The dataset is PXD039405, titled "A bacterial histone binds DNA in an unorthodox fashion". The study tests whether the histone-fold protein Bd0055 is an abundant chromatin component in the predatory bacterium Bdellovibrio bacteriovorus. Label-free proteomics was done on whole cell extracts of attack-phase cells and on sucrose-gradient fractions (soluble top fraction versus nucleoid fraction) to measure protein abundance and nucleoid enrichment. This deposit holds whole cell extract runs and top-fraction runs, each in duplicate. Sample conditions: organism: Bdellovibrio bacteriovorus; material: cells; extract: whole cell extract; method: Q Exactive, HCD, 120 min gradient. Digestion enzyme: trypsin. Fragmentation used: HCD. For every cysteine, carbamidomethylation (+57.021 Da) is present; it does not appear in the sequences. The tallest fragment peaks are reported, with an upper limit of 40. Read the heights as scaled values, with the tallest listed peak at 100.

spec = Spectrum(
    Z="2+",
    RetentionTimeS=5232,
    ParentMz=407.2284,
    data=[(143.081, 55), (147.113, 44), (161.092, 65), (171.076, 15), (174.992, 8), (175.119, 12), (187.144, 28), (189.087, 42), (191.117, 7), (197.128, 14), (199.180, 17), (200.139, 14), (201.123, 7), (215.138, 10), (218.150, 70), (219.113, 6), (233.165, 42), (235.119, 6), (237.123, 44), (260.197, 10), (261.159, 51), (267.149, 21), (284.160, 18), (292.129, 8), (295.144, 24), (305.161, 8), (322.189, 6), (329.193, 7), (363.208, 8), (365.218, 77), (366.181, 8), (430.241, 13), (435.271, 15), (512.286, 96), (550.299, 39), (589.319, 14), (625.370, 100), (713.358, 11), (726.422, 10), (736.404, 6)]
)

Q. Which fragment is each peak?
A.
ion	m/z
y1 +K	147.113
y2 +A	218.150
y3 +F	365.218
y4 +F	512.286
y5 +L	625.370
y6 +T	726.422
b2 +ST	189.087
y2-H2O	200.139
y2-NH3	201.123
b2-H2O	171.076
b3-H2O	284.160
a2	161.092
int TL-CO	187.144
int FA-CO	191.117
int TL-H2O	197.128
int TL	215.138
int FA	219.113
int LF-CO	233.165
int LF	261.159
int FF-CO	267.149
int FF	295.144
int FFA	366.181

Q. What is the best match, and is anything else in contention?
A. STLFFAK (99%)

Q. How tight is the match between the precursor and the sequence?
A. From the calculated m/z, 407.2289, an error of -1.2 ppm follows.

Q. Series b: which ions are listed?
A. b2.

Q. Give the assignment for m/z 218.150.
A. That's y2 at m/z 218.150, in other words the last 2 residues (AK), charge 1+.

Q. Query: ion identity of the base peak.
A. Peak at m/z 625.370, assigned y5: the last 5 residues (LFFAK), charge 1+.